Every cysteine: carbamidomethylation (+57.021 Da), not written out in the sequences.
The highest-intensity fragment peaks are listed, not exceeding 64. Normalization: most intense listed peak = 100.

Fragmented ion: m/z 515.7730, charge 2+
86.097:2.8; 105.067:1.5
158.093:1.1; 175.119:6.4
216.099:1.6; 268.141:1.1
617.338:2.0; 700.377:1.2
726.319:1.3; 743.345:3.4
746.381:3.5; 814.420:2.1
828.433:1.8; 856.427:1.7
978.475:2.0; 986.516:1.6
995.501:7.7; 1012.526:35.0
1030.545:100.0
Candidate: QRETNNLR (90%)
Modifications: none
Chemical formula: C40H71N17O15
Theoretical neutral mass: 1029.5316 Da
Bonds covered: 4 of 7
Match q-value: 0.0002
Annotation:
1030.545,p
175.119,y1
746.381,y6
743.345,b6
86.097,L/I immonium
617.338,y5
828.433,a7
856.427,b7
726.319,b6-NH3
268.141,b2-NH3
158.093,y1-NH3

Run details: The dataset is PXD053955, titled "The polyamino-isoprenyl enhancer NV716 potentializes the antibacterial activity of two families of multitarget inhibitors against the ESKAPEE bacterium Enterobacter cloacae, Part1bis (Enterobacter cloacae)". Sample from Enterobacter cloacae. Recorded for this sample: strain: ATCC 23355; material: cell lysate; extract: streptavidin enrichment of click-labelled proteins. Enzyme used for proteolysis: trypsin. Data acquired on Q Exactive Plus. Fragment peaks have been charge-reduced to 1+ wherever their charge could be determined.